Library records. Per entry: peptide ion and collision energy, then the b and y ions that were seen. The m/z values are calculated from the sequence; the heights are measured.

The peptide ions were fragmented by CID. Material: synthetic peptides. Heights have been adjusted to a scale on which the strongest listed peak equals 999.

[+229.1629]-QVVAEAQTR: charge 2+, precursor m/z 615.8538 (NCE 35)
175.119	30	y1+
276.167	30	y2+
358.229	589	b1+
387.709	30	y7++
404.225	30	y3+
457.297	470	b2+
475.262	999	y4+
556.366	460	b3+
604.305	90	y5+
627.403	250	b4+
675.342	300	y6+
756.445	909	b5+
774.410	500	y7+
827.482	200	b6+
873.479	589	y8+
955.541	200	b7+
1056.589	110	b8+

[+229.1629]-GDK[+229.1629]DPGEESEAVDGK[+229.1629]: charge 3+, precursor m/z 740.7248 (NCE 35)
376.276	40	y1+
380.242	10	b3++
402.219	90	b2+
433.297	270	y2+
437.755	999	b4++
514.792	20	b6++
548.324	150	y3+
579.314	90	b7++
643.835	140	b8++
647.393	100	y4+
673.836	40	y11++
687.351	80	b9++
718.430	170	y5+
731.349	80	y12++
751.872	130	b10++
787.391	220	b11++
836.925	130	b12++
847.472	20	y6+
874.503	130	b4+
894.439	240	b13++
909.978	50	y13++
922.949	40	b14++
934.504	60	y7+
1063.547	30	y8+
1157.620	10	b7+
1346.664	320	y11+

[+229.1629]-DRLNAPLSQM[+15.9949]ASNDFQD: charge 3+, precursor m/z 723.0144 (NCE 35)
262.103	50	y2+
345.197	110	b1+
364.716	50	b4++
400.235	160	b5++
409.172	60	y3+
448.761	40	b6++
501.298	20	b2+
505.303	789	b7++
524.199	30	y4+
548.819	180	b8++
612.849	350	b9++
614.382	140	b3+
638.242	90	y5+
686.366	829	b10++
728.425	20	b4+
765.401	430	b12++
796.311	120	y7+
799.462	40	b5+
822.422	200	b13++
879.936	729	b14++
896.515	10	b6+
911.923	190	y16++
943.346	100	y8+
953.470	999	b15++
1017.499	40	b16++
1071.405	30	y9+
1096.631	10	b8+
1158.437	130	y10+
1368.574	20	y12+

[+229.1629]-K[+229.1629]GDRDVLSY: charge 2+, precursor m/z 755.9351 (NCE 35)
269.113	25	y2+
458.292	259	b4++
462.725	25	y8++
481.266	25	y4+
515.806	999	b5++
565.340	271	b6++
587.428	185	b1+
596.293	12	y5+
621.882	629	b7++
644.450	148	b2+
665.398	395	b8++
759.477	444	b3+
867.421	37	y7+
924.442	148	y8+
1030.605	25	b5+
1129.673	37	b6+
1242.757	37	b7+